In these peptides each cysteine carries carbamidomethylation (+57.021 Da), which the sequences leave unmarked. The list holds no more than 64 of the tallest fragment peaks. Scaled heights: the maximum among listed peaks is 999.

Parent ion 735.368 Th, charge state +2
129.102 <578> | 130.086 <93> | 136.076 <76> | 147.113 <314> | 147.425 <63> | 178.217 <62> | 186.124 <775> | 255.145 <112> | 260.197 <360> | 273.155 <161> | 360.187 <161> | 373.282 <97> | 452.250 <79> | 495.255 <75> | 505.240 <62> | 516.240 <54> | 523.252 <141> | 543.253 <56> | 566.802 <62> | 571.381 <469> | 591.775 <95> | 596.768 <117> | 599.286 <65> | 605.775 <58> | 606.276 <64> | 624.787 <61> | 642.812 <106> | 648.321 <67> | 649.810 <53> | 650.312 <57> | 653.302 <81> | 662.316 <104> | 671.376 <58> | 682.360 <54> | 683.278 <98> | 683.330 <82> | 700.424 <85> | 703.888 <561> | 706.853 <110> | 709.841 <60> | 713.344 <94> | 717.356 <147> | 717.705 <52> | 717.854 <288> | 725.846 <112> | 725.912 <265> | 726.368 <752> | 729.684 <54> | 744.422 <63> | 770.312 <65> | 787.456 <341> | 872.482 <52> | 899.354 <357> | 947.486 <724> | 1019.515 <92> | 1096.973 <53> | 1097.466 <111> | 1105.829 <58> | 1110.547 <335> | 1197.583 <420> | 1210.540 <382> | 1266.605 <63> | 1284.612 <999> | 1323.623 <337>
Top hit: GKSSYCSEPTLLK (confident)
Share of listed intensity explained: 75%
Precursor neutral mass: 1468.721 Da
Stretches of unproven order: P9-T10
Peak annotations: {"y_1-H2O": 129.102, "y_1-NH3": 130.086, "Y immonium": 136.076, "y_1": 147.113, "b_2": 186.124, "b_3-H2O": 255.145, "y_2": 260.197, "b_3": 273.155, "b_4": 360.187, "y_3": 373.282, "a_5": 495.255, "b_5-H2O": 505.240, "b_5": 523.252, "y_5": 571.381, "b_11-H2O²⁺": 596.768, "b_11²⁺": 605.775, "b_11²⁺+i": 606.276, "y_11²⁺": 642.812, "b_12²⁺": 662.316, "b_6": 683.278, "y_6": 700.424, "y_12²⁺": 706.853, "precursor-H2O²⁺": 726.368, "b_7": 770.312, "y_7": 787.456, "b_8": 899.354, "y_8": 947.486, "b_10": 1097.466, "y_9": 1110.547, "y_10": 1197.583, "b_11": 1210.540, "y_11-H2O": 1266.605, "y_11": 1284.612, "b_12": 1323.623}

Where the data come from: Experimental condition: run type: standard. Precursor fragmentation: HCD. No biological sample was used; the peptides were synthesised.